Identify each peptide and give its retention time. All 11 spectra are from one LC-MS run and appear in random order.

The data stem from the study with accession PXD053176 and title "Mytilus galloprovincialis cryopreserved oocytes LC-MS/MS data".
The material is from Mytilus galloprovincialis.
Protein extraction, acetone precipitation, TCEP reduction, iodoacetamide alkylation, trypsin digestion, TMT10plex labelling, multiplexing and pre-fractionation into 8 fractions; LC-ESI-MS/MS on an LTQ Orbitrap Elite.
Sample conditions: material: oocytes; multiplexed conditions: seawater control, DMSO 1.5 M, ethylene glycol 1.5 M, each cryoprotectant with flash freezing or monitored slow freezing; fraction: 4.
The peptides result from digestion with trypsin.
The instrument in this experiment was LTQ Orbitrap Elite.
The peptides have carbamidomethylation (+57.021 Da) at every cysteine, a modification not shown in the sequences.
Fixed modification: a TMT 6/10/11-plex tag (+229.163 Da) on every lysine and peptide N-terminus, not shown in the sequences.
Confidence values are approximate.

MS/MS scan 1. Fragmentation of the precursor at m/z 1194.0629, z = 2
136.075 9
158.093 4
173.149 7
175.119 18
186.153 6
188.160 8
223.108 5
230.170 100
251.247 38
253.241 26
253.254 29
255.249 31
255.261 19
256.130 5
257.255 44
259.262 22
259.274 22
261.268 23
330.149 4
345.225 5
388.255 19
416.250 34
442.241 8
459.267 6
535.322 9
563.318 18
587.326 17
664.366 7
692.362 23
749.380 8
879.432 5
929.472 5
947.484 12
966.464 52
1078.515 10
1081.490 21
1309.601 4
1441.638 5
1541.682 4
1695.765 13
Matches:
- WFEGPTMIDDSYEQNGIR | secure, 99%
Ion assignments:
136.08 Y immonium
158.09 y1-NH3
175.12 y1
230.17 tag ion
256.13 internal-GPT
330.15 internal-PTM
345.23 y3
388.26 a1
416.25 b1
442.24 y4-NH3
459.27 y4
535.32 a2
563.32 b2
587.33 y5
664.37 a3
692.36 b3
749.38 b4
879.43 y7
929.47 b6-H2O
947.48 b6
966.46 y8
1078.52 b7
1081.49 y9
1309.60 y11
1541.68 y13
1695.77 y15
Recorded at 158.5 min

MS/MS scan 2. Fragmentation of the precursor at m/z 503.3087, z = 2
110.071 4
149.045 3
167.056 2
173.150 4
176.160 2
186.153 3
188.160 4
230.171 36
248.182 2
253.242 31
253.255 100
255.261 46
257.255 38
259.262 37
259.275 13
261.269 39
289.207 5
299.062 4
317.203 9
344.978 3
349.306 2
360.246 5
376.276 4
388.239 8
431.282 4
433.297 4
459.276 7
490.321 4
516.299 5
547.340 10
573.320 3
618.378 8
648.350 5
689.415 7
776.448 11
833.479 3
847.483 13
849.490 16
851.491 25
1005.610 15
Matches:
- SAAGGGK | secure, 99%
Ion assignments:
230.17 tag ion
289.21 a1
317.20 b1
360.25 a2
376.28 y1
388.24 b2
431.28 a3
433.30 y2
459.28 b3
490.32 y3
516.30 b4
547.34 y4
573.32 b5
618.38 y5
689.42 y6
1005.61 precursor
Recorded at 39.8 min

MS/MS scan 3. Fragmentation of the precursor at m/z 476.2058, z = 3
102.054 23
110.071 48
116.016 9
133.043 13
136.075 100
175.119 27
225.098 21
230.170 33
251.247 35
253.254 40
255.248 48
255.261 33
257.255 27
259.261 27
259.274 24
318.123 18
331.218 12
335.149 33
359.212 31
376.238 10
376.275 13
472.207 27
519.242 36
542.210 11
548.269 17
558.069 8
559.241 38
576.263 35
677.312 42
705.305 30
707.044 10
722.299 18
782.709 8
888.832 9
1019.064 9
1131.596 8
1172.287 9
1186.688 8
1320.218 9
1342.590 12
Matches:
- ECGEYSHCR | secure, 99%
Ion assignments:
102.05 E immonium
110.07 H immonium
133.04 C(cam) immonium
136.08 Y immonium
175.12 y1
225.10 internal-SH
230.17 tag ion
318.12 y2-NH3
331.22 a1
335.15 y2
359.21 b1
472.21 y3
519.24 b2
542.21 y4-NH3
548.27 a3
559.24 y4
576.26 b3
677.31 a4
705.31 b4
722.30 y5
Recorded at 36.0 min

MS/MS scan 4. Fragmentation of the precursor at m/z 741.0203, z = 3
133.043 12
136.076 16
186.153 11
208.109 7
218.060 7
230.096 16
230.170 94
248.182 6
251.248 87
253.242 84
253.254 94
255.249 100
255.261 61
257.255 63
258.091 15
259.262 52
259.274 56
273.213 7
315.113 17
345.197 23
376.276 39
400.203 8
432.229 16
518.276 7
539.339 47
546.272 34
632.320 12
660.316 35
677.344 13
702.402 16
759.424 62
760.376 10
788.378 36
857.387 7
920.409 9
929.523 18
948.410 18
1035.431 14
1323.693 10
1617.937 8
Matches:
- DSNNQCSPCGIGYYK | secure, 99%
Ion assignments:
133.04 C(cam) immonium
136.08 Y immonium
230.17 tag ion
315.11 internal-PCG
345.20 b1
376.28 y1
432.23 b2
518.28 a3
539.34 y2
546.27 b3
632.32 a4
660.32 b4
702.40 y3
759.42 y4
760.38 a5
788.38 b5
920.41 a6
929.52 y6
948.41 b6
1035.43 b7
Recorded at 96.4 min

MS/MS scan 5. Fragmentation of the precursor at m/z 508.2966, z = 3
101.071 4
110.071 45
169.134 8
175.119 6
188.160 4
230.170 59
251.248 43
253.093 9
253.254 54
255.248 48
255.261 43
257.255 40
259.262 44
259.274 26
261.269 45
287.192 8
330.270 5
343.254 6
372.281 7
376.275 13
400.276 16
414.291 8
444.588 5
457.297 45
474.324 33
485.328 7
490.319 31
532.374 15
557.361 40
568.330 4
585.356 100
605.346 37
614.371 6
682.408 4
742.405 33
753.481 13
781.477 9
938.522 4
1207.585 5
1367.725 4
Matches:
- GLGQPVHDNK | secure, 99%
Ion assignments:
101.07 Q immonium
110.07 H immonium
230.17 tag ion
287.19 b1
372.28 a2
376.28 y1
400.28 b2
457.30 b3
490.32 y2
557.36 a4
568.33 b4-NH3
585.36 b4
605.35 y3
682.41 b5
742.41 y4
753.48 a6
781.48 b6
938.52 y6
Recorded at 58.9 min

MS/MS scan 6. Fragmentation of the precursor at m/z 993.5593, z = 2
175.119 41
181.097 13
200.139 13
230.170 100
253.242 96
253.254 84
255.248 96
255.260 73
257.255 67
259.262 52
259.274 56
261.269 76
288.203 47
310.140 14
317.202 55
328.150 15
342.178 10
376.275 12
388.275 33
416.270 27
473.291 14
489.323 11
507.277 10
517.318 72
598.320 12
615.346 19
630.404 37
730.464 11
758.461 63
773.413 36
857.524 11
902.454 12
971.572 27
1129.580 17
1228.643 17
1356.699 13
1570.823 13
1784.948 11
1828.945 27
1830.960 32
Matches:
- SVTLQVNIEGTPTEIR | secure, 99%
Ion assignments:
175.12 y1
230.17 tag ion
288.20 y2
310.14 internal-PTE-H2O
317.20 b1
328.15 internal-PTE
342.18 internal-QVN
388.28 a2
416.27 b2
489.32 a3
517.32 b3
598.32 y5-NH3
615.35 y5
630.40 b4
730.46 a5
758.46 b5
773.41 y7
857.52 b6
902.45 y8
971.57 b7
1129.58 y10
1228.64 y11
1356.70 y12
Recorded at 129.5 min

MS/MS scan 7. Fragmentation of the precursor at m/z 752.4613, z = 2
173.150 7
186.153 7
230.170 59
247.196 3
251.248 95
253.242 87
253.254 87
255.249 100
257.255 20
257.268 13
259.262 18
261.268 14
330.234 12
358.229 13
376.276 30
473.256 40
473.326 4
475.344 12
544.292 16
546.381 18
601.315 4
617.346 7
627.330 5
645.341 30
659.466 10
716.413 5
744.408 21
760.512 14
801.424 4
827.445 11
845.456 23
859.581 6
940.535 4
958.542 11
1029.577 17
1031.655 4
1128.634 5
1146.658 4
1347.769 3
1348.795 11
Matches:
- QDATVTLAVK | secure, 99%
Ion assignments:
230.17 tag ion
330.23 a1
358.23 b1
376.28 y1
473.26 b2
475.34 y2
544.29 b3
546.38 y3
617.35 a4
627.33 b4-H2O
645.34 b4
659.47 y4
716.41 a5
744.41 b5
760.51 y5
827.45 b6-H2O
845.46 b6
859.58 y6
940.54 b7-H2O
958.54 b7
1029.58 b8
Recorded at 102.3 min

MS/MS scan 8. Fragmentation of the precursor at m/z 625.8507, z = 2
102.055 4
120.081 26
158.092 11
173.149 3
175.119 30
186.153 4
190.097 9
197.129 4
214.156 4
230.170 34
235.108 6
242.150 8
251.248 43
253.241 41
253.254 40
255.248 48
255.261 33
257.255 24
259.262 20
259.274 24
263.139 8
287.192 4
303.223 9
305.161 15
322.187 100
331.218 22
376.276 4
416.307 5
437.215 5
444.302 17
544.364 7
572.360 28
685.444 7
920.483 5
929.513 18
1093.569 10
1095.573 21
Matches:
- TLQLEDFR | secure, 99%
Ion assignments:
102.06 E immonium
120.08 F immonium
158.09 y1-NH3
175.12 y1
214.16 internal-LQ-CO
230.17 tag ion
242.15 internal-LQ
303.22 a1
305.16 y2-NH3
322.19 y2
331.22 b1
416.31 a2
437.22 y3
444.30 b2
544.36 a3
572.36 b3
685.44 b4
920.48 y7
929.51 b6
Recorded at 117.1 min

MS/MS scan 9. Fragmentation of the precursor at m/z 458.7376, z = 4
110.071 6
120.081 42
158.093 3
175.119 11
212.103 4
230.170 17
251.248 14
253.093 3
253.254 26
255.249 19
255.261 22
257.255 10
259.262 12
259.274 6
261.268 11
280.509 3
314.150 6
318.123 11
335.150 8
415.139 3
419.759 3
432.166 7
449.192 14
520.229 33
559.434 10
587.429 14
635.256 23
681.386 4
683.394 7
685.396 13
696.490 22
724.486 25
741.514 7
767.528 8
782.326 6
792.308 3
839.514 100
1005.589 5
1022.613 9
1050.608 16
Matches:
- KHDPNFDANCR | secure, 99%
Ion assignments:
110.07 H immonium
120.08 F immonium
158.09 y1-NH3
175.12 y1
212.10 internal-PN
230.17 tag ion
253.09 internal-HD
280.51 b3^3
318.12 y2-NH3
335.15 y2
432.17 y3-NH3
449.19 y3
520.23 y4
559.43 a1
587.43 b1
635.26 y5
696.49 a2
724.49 b2
782.33 y6
839.51 b3
1022.61 a5
1050.61 b5
Recorded at 49.5 min

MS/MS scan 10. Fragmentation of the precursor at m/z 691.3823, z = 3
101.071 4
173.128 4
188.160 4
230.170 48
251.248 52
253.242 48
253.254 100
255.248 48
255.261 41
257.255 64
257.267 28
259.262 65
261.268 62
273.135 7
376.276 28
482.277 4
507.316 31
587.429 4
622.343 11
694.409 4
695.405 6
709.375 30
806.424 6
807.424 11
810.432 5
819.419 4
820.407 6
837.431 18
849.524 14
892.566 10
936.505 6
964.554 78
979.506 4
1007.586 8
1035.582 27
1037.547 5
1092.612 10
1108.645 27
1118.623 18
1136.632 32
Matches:
- KFDDATVQSDMK | secure, 99%
Ion assignments:
101.07 Q immonium
230.17 tag ion
376.28 y1
507.32 y2
587.43 b1
622.34 y3
709.38 y4
819.42 y5-H2O
820.41 y5-NH3
837.43 y5
849.52 b3
936.51 y6
964.55 b4
1035.58 b5
1037.55 y7
1108.65 a6
1118.62 b6-H2O
1136.63 b6
Recorded at 94.9 min

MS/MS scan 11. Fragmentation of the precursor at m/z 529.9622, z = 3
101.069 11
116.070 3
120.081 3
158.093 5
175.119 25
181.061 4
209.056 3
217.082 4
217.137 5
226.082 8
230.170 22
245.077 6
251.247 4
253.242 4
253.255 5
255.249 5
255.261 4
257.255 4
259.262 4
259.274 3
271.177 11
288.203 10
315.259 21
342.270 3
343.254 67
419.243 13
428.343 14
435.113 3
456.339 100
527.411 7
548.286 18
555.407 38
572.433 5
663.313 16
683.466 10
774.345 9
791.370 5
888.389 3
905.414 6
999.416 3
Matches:
- LLVQNQDEMLR | secure, 99%
Ion assignments:
158.09 y1-NH3
175.12 y1
217.08 internal-DE-CO
230.17 tag ion
245.08 internal-DE
271.18 y2-NH3
288.20 y2
315.26 a1
343.25 b1
419.24 y3
428.34 a2
456.34 b2
527.41 a3
548.29 y4
555.41 b3
663.31 y5
683.47 b4
774.35 y6-NH3
791.37 y6
888.39 y7-NH3
905.41 y7
Recorded at 116.9 min